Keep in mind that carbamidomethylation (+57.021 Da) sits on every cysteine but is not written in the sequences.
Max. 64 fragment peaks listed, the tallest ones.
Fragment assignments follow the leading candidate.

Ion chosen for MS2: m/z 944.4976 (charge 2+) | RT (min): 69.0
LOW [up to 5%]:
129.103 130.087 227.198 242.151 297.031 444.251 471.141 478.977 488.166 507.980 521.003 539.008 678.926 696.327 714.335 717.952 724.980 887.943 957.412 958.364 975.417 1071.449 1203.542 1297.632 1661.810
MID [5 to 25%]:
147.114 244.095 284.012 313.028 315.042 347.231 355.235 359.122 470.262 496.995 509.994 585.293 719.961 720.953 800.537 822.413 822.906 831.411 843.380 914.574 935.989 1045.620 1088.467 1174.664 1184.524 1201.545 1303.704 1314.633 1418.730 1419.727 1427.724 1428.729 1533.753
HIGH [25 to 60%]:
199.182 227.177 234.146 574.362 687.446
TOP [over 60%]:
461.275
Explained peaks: y1 (147.114); y2 (234.146); y3 (347.231); y4 (461.275); y5 (574.362); y6 (687.446); y7 (800.537); y8 (914.574); y9 (1045.620); y10 (1174.664); y11 (1303.704); y12 (1418.730); y13 (1533.753); y14 (1661.810); y14 2+ (831.411); b2 (227.177); b3 (355.235); b4 (470.262); b5 (585.293); b6 (714.335); b7 (843.380); b9 (1088.467); b10 (1201.545); b11 (1314.633); b12 (1427.724); y1-H2O (129.103); y1-NH3 (130.087); y4-NH3 (444.251); y14-H2O 2+ (822.413); y14-NH3 2+ (822.906); b6-H2O (696.327); b9-NH3 (1071.449); b10-NH3 (1184.524); a2 (199.182); precursor-NH3 2+ (935.989); internal-LQ (242.151); internal-QD (244.095); internal-QDD (359.122); internal-QDDE (488.166); y12 13C (1419.727); b12 13C (1428.729)
Assignment: LLQDDEEMNILINLSK
Est. probability: 99%
Elemental formula: C81H138N20O29S
Calculated monoisotopic mass: 1886.9659 Da
Species: Homo sapiens
Neutral mass: 1886.981 Da
Order not fixed by the main ion series: none

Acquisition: Sample: Homo sapiens. Protease for the digest: trypsin. The fragmentation method was HCD.